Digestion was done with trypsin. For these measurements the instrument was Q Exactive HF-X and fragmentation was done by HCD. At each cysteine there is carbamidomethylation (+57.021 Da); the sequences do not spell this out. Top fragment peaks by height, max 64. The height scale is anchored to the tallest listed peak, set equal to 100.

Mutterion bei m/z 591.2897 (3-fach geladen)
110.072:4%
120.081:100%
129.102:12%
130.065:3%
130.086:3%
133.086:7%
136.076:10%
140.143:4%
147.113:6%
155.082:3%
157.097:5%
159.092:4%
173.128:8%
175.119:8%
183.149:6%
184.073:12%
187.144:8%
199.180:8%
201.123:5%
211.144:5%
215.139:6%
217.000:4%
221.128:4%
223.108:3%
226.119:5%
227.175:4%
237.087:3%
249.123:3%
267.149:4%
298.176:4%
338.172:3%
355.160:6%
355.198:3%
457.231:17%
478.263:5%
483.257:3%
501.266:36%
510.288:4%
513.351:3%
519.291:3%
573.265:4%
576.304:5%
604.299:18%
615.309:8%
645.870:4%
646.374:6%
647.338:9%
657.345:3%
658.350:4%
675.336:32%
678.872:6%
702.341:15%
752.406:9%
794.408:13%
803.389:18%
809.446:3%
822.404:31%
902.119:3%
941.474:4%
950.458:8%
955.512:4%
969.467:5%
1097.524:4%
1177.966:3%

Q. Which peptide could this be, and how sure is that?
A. {"RWNFAFFTSNPGAEK": "almost certain"}

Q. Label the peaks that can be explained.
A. 120.081 [immonium F]; 501.266 [y5]; 675.336 [b5]; 822.404 [b6]; 604.299 [b4]; 803.389 [y8]; 457.231 [b3]; 702.341 [y7]; 794.408 [a6]; 129.102 [y1-H2O]; 647.338 [a5]; 950.458 [y9]; 615.309 [y6]; 147.113 [y1]; 355.160 [internal-PGAE]; 969.467 [b7]; 576.304 [a4]; 226.119 [internal-PGA]; 941.474 [a7]; 159.092 [immonium W]; 221.128 [internal-FT-CO]; 1097.524 [y10]; 249.123 [internal-FT]; 130.086 [y1-NH3]; 155.082 [internal-PG]; 483.257 [y5-H2O]; 338.172 [b5++]

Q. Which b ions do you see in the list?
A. b3, b4, b5, b6 and b7.